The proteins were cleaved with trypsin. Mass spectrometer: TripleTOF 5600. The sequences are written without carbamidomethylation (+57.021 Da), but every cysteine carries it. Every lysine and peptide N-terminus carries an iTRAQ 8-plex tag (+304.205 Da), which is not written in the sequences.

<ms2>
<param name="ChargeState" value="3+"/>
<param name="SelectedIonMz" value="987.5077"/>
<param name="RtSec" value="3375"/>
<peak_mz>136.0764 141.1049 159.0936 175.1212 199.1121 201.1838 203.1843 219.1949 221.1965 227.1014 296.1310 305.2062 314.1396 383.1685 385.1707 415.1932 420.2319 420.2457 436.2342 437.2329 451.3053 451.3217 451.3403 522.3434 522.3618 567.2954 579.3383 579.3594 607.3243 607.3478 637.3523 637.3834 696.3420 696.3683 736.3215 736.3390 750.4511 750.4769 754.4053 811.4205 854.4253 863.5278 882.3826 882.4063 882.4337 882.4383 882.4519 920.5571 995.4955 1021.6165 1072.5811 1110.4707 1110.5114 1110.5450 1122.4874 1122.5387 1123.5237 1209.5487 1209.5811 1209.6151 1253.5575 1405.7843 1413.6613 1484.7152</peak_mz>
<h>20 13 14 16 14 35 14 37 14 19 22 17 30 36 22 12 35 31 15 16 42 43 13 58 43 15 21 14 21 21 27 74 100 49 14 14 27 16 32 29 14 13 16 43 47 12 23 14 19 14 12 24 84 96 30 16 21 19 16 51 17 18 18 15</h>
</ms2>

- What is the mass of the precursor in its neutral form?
  The calculation (m/z − 1.00728) × 3 returns 2959.501 Da.

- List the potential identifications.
  DFEWIDVFGAAPESATGLLN(+0.98)AK
How sure: 99%

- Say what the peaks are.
  159.0936 imm(W) | 385.1707 int. APES | 420.2457 b1 | 451.3217 y1 | 522.3618 y2 | 637.3834 y3 | 696.3420 b3 | 750.4769 y4 | 882.4337 b4 | 920.5571 y6 | 995.4955 b5 | 1021.6165 y7 | 1110.5450 b6 | 1209.6151 b7 | 1405.7843 y11 | 1484.7152 b10

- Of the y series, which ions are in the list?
  y1, y2, y3, y4, y6, y7 and y11.

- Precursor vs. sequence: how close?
  The error is -14.0 ppm, given a calculated m/z of 987.5216.

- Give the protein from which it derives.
  Phospholipase A1 (Ahy_B03g066632, A0A445A4R0), residues 143 to 164 (other genes whose proteins hold it: 1).

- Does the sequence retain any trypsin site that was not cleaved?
  There are none.